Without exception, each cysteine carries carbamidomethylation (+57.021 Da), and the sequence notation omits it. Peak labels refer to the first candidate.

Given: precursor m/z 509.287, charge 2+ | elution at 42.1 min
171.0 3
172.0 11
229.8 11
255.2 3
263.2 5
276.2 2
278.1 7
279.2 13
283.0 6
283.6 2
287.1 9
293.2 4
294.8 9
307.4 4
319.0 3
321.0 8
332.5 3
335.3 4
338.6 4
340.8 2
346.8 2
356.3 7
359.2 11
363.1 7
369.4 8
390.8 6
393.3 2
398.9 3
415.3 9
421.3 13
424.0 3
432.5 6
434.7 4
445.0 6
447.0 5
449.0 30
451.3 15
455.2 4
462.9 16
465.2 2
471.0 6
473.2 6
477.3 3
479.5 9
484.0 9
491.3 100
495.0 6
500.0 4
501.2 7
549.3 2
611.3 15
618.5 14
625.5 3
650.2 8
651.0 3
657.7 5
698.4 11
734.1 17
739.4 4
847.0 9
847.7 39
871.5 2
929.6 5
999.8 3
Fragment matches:
b2: 171.0
y2: 278.1
y7-H2O 2+: 415.3
b6: 611.3
y7: 847.7
b8: 871.5
Possible sequences: {"GIIDLVEMK": 0.95}
Calculated mass: 1016.5576 Da | Cleavages seen: 4 of 8 | Protein match: Elongation factor G (fusA, A0A2T5IP98) | Taxon: Trichococcus patagoniensis

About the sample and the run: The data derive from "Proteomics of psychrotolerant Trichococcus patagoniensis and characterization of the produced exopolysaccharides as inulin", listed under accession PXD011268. The sample is from Trichococcus patagoniensis. Digestion of the proteins employed trypsin. Instrument and fragmentation method: LTQ Orbitrap, CID. The fragment scans are low resolution (about ±0.5 m/z).